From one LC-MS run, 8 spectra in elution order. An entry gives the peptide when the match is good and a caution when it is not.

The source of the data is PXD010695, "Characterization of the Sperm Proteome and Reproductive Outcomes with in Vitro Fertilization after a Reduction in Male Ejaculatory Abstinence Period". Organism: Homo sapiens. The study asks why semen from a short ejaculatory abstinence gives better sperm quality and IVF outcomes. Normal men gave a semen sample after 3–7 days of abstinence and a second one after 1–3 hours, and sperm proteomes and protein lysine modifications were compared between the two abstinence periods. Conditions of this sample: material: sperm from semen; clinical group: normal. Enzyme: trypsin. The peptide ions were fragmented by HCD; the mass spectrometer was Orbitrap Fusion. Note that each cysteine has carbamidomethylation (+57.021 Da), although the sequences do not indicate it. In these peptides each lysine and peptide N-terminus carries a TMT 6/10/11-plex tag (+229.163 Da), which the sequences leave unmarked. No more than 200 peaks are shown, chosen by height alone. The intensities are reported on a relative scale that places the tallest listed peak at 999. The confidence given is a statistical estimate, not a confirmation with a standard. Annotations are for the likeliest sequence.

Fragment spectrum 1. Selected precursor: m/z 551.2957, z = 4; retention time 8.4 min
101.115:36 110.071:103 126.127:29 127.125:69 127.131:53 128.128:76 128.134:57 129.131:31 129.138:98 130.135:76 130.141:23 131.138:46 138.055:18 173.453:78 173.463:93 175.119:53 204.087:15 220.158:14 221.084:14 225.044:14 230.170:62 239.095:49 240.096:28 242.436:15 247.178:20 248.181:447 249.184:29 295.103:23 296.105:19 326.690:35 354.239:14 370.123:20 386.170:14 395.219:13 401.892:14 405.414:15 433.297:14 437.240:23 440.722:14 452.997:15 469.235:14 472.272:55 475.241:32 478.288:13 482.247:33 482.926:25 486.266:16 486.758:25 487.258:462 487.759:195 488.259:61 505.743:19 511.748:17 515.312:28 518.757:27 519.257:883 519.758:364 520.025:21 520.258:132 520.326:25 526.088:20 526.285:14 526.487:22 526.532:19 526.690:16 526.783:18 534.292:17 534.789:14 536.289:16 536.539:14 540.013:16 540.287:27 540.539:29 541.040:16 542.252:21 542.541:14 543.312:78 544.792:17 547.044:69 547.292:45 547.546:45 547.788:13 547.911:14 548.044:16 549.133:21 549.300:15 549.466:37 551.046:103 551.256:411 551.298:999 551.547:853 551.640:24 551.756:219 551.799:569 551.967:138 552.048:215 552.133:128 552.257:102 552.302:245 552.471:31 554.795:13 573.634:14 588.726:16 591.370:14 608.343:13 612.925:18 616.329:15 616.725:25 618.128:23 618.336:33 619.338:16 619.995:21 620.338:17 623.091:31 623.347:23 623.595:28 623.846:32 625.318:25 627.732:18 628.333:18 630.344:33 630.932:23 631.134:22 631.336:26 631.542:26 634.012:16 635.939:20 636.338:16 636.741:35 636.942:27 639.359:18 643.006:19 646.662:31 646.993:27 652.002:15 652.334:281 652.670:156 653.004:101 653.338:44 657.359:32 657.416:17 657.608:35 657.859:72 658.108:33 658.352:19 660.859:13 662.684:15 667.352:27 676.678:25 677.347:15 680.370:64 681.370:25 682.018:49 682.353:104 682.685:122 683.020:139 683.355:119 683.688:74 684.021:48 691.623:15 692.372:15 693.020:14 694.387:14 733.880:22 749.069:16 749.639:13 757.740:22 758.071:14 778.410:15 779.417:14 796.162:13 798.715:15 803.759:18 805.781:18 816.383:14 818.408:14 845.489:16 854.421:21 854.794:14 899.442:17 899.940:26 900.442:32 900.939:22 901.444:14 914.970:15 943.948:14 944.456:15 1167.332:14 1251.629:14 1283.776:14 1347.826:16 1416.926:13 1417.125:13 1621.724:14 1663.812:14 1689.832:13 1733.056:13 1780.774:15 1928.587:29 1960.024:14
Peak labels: -
First choice: no peptide assigned

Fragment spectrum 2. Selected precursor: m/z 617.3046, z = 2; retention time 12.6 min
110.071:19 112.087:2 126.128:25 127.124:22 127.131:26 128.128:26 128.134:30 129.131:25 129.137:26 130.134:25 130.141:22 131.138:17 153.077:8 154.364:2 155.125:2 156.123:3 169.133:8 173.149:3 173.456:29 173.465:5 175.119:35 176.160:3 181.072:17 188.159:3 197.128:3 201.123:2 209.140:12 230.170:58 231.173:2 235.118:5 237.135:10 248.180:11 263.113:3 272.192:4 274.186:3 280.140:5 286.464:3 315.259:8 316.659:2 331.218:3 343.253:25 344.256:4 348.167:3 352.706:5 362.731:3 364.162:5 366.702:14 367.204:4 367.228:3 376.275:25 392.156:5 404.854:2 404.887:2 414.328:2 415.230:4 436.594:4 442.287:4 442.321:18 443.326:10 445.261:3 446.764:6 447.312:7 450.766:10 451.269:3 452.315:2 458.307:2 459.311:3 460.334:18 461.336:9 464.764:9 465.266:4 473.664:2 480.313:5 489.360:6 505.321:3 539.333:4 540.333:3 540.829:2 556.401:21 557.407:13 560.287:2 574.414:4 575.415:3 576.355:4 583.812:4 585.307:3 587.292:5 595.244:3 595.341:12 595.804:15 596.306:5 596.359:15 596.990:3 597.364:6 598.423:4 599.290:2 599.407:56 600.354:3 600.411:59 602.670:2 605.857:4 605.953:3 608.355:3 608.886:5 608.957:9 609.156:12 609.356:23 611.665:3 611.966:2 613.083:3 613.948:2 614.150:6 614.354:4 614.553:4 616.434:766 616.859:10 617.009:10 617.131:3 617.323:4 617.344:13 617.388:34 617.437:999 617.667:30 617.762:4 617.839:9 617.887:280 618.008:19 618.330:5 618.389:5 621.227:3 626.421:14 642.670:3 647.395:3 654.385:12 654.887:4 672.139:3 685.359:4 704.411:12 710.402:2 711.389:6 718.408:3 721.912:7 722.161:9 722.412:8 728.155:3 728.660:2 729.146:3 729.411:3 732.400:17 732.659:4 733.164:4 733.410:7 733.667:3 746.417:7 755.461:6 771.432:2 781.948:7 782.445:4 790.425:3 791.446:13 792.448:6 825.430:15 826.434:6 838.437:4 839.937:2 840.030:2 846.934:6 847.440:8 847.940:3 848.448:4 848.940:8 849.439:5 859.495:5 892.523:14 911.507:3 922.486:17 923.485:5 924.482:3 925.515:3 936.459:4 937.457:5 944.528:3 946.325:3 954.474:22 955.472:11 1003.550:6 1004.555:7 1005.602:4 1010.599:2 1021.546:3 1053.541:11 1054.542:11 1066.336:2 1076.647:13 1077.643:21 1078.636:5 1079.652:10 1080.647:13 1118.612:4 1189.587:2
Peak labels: -
First choice: unknown

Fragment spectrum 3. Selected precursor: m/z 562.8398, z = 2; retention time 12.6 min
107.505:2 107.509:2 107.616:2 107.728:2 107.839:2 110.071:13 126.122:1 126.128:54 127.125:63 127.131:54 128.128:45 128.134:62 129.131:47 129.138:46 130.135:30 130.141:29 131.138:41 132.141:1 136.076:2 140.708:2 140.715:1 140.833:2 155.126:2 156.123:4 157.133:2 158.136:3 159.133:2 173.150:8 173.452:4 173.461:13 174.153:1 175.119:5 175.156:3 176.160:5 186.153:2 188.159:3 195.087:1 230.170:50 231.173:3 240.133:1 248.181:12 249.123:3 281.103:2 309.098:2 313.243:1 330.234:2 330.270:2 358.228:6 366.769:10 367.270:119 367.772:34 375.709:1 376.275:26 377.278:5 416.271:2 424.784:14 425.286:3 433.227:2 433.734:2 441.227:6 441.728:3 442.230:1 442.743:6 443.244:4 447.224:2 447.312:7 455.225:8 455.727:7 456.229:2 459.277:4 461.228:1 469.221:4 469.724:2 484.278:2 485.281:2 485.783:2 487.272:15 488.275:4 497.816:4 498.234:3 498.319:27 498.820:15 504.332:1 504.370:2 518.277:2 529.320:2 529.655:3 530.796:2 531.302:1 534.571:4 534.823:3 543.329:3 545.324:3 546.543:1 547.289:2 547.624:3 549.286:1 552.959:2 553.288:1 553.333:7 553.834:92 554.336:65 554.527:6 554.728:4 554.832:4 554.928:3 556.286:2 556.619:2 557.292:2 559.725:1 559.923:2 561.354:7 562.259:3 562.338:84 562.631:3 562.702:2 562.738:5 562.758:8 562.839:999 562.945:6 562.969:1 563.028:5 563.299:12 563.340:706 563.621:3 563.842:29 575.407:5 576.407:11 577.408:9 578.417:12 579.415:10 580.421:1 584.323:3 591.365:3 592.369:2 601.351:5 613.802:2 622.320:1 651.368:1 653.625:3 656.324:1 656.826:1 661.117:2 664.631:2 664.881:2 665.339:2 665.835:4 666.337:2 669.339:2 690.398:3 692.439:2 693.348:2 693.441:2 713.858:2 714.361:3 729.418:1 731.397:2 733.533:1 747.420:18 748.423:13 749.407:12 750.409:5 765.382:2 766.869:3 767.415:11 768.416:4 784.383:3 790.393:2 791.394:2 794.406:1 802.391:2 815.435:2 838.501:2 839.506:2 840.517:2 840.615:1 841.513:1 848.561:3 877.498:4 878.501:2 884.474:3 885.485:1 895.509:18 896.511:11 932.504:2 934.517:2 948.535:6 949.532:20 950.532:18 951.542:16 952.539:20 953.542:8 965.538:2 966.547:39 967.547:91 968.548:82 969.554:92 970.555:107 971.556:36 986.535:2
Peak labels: -
First choice: unidentified

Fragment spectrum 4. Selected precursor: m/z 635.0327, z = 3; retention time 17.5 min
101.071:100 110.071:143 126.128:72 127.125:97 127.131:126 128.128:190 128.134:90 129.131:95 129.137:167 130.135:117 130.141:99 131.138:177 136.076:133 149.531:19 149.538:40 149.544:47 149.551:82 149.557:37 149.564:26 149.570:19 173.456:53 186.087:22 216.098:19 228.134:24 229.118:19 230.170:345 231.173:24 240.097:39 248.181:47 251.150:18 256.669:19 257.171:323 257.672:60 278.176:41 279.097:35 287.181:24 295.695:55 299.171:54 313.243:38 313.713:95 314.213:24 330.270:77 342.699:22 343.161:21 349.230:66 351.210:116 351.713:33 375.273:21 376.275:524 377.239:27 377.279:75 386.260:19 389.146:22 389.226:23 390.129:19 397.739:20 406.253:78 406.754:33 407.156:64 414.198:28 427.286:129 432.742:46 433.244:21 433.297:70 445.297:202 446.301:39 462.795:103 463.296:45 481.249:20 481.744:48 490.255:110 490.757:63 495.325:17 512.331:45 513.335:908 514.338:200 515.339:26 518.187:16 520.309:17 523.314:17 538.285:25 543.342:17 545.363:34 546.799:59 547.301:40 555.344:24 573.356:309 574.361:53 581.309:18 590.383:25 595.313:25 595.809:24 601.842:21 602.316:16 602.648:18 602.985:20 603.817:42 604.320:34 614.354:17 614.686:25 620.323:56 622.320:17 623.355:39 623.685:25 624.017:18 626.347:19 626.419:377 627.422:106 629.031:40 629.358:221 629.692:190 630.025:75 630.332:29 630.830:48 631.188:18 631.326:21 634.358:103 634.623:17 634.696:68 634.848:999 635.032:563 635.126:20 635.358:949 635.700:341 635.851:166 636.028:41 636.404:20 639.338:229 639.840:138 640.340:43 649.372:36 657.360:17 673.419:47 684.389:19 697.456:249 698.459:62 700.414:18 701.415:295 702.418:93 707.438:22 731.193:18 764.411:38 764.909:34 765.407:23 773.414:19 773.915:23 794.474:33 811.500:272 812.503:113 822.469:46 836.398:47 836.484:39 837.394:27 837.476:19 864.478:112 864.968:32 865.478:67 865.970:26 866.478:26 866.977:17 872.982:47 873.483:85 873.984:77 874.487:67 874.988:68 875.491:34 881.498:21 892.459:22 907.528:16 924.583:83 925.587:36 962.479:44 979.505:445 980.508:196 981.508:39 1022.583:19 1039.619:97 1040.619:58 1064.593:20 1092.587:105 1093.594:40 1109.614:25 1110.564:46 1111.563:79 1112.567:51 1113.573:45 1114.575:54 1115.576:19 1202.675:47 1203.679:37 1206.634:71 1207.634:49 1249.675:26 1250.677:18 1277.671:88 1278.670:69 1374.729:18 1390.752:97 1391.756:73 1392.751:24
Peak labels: -
First choice: unknown

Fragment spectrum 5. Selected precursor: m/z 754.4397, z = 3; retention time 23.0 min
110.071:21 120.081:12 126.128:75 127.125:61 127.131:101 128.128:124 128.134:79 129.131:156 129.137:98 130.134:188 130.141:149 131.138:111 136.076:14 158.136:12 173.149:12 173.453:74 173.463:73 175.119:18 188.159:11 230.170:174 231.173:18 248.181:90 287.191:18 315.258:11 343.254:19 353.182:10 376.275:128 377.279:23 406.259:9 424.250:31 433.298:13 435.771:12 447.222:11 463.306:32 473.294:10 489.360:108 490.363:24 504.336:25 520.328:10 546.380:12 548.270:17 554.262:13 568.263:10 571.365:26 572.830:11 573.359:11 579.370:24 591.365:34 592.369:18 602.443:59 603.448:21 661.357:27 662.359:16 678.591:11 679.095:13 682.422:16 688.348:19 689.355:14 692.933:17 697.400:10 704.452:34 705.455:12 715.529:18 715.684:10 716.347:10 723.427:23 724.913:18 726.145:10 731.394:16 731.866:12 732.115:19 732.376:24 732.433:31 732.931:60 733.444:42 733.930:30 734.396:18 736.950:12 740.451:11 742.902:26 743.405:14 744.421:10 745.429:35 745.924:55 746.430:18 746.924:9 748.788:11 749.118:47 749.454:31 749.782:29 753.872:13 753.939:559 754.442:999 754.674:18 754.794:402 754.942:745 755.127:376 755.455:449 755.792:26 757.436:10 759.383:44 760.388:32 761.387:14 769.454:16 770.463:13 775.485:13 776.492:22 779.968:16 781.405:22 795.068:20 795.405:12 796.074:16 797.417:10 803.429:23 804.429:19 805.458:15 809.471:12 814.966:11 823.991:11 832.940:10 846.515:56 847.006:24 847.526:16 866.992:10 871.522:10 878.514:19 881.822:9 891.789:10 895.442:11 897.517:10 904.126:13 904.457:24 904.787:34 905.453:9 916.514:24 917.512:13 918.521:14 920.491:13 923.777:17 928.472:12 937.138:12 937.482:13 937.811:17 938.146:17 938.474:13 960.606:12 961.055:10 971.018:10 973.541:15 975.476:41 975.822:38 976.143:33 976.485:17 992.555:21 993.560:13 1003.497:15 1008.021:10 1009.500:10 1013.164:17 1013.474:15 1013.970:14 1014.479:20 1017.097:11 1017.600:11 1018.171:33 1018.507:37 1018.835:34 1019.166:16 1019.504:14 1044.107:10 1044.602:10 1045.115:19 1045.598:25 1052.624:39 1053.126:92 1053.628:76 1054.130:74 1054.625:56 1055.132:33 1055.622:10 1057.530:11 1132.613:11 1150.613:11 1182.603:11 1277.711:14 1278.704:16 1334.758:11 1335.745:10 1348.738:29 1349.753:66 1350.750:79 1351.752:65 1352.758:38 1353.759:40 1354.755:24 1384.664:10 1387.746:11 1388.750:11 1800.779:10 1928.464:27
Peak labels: -
First choice: no peptide assigned
Some peaks fit a peptide that may have been co-isolated: GCTLAALGASK (2+, m/z 753.94): 376.275 (y1+), 447.222 (b2+), 463.306 (y2+), 548.270 (b3+), 591.365 (y4+), 661.357 (b4+), 704.452 (y5+), 775.485 (y6+), 803.429 (b6+), 916.514 (b7+)

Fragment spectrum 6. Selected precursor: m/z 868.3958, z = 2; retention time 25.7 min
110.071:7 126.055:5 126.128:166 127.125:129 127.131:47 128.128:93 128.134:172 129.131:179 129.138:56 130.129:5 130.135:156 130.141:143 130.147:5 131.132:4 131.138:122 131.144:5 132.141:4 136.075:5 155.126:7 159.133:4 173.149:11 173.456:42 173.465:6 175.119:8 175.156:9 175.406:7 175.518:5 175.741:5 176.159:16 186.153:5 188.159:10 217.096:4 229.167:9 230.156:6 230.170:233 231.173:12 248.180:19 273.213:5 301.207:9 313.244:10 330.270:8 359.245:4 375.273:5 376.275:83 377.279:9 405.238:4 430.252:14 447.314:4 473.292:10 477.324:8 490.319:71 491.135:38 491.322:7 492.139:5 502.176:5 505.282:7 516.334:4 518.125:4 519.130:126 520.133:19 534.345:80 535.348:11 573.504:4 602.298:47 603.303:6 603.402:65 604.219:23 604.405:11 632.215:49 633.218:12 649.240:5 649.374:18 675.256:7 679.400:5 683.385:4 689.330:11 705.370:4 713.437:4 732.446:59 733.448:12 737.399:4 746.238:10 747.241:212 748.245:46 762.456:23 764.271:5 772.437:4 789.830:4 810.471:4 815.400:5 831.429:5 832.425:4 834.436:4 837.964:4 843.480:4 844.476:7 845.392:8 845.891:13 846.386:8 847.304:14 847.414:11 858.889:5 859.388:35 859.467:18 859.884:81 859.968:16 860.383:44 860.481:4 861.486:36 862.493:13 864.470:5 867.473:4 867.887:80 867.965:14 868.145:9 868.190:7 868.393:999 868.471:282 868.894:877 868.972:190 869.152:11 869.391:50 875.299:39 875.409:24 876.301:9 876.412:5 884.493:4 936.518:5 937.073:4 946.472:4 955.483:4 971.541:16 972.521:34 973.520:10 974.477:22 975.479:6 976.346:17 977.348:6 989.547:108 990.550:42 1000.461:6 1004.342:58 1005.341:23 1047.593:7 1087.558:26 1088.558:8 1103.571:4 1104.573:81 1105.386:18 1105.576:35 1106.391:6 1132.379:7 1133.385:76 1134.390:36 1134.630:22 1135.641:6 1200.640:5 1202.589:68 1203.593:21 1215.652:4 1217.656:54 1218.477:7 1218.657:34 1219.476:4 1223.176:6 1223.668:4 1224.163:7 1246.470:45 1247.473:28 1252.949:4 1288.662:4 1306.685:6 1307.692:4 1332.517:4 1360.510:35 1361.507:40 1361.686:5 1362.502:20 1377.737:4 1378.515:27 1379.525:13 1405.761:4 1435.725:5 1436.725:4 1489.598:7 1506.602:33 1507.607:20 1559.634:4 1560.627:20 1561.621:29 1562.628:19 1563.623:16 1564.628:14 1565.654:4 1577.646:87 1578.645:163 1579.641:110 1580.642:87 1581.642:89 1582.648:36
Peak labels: -
First choice: no peptide assigned

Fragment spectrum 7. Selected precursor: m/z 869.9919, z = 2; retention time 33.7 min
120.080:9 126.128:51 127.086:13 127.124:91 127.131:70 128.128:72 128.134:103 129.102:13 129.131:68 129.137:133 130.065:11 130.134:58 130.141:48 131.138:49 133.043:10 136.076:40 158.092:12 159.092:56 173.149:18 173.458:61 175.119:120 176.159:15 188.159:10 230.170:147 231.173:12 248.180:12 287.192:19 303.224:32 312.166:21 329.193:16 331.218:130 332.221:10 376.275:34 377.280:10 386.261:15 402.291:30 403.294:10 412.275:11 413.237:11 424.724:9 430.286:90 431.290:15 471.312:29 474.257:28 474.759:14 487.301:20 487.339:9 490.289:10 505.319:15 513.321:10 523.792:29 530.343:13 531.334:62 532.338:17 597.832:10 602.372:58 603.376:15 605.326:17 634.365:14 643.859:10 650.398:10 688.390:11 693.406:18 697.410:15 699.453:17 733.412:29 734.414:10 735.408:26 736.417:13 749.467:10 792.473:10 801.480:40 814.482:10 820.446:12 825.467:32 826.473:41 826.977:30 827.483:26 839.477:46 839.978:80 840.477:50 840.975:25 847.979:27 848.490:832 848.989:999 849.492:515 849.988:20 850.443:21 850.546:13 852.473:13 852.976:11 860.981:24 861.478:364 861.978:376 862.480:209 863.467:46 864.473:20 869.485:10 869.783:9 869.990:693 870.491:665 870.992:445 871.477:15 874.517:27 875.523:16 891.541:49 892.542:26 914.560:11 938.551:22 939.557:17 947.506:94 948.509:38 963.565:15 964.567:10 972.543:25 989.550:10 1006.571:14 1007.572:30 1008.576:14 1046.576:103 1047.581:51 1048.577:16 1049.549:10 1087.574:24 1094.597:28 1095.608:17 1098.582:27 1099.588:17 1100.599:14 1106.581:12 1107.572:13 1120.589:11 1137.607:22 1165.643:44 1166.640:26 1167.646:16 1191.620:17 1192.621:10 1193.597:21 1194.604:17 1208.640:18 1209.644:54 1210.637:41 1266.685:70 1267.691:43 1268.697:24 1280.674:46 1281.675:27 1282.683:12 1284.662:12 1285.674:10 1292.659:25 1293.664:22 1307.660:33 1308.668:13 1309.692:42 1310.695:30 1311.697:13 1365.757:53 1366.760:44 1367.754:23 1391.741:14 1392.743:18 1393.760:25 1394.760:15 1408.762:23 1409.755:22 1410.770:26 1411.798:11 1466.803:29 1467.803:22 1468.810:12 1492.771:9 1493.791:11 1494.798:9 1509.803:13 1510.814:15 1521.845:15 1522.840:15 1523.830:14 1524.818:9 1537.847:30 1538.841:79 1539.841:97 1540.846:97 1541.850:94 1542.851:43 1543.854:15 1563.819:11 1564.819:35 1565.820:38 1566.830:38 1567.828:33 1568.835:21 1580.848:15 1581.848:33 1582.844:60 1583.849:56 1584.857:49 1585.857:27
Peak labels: -
First choice: no confident match

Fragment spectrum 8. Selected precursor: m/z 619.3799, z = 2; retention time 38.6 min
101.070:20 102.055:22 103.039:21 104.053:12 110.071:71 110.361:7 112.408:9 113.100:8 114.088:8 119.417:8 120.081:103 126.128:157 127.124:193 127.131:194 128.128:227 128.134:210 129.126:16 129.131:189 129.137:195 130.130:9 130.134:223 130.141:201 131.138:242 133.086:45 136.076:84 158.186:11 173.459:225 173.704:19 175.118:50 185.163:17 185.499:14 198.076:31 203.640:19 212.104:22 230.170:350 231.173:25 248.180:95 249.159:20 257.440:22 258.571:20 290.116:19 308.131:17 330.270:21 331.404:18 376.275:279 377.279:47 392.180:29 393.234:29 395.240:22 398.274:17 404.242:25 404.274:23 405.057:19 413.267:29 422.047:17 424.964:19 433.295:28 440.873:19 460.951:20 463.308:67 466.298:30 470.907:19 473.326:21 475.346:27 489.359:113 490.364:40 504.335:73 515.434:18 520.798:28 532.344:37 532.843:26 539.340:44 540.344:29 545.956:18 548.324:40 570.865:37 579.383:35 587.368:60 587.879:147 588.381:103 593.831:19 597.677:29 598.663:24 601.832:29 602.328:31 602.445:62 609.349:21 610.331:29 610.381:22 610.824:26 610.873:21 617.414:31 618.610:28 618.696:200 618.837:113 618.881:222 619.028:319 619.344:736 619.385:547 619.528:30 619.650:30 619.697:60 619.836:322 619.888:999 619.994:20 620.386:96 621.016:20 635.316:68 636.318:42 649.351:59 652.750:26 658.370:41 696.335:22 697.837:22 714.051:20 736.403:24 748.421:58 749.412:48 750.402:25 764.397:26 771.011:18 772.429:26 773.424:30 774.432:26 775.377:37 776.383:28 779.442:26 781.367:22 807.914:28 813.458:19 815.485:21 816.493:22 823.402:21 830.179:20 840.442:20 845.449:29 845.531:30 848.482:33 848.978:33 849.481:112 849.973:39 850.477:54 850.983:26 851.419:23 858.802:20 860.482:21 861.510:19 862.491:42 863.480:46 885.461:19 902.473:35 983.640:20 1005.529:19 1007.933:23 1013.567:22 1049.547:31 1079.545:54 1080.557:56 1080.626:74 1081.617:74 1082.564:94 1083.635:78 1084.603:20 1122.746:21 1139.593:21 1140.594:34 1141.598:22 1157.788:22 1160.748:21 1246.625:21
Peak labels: -
First choice: no peptide assigned